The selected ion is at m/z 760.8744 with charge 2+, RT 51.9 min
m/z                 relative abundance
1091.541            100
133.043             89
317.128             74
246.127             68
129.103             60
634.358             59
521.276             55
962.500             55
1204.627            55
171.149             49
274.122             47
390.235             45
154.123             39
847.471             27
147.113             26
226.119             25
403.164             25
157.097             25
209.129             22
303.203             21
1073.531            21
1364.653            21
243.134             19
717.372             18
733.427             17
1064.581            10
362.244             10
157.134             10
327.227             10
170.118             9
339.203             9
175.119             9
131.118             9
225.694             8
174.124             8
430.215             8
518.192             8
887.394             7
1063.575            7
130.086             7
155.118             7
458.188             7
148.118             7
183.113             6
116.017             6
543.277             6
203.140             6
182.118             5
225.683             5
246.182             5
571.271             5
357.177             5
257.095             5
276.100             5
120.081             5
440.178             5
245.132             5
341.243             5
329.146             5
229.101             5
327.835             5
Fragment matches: 1091.541 y10, 133.043 immonium C(cam), 317.128 b2, 246.127 int C(+57.02)L-CO, 129.103 a1, 634.358 y6, 521.276 y5, 962.500 y9, 1204.627 y11, 274.122 int C(+57.02)L, 390.235 y4, 847.471 y8, 147.113 y1, 403.164 int C(+57.02)LE, 157.097 b1, 303.203 y3, 1073.531 y10-H2O, 1364.653 y12, 243.134 int LE, 733.427 y7, 430.215 b3, 518.192 int C(+57.02)LED, 887.394 b7, 130.086 y1-NH3, 458.188 int EDNV, 148.118 y1 isotope, 246.182 y2, 276.100 int MSG, 245.132 int LM, 329.146 int DNV
ID: (+43.01)-IC(+57.02)LEDNVLMSGVK
Conf.: highly likely, 85%
Modifications: carbamylation on the N-terminus and carbamidomethylation on C2
Error: -2.1 ppm
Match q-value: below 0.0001
Protein match: Protein FAM3C (Fam3c, Q91VU0)
Protein's organism: Mus musculus
Measured neutral mass: 1519.734 Da
Residues whose order the peaks leave open: none

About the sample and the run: organism=Mus musculus. Recorded for this sample: strain: NIH3T3; material: cell lysate; extract: biotinylated 20(S)-hydroxycholesterol probe pulldown. Cleaved with trypsin. For these spectra the fragmentation method was HCD.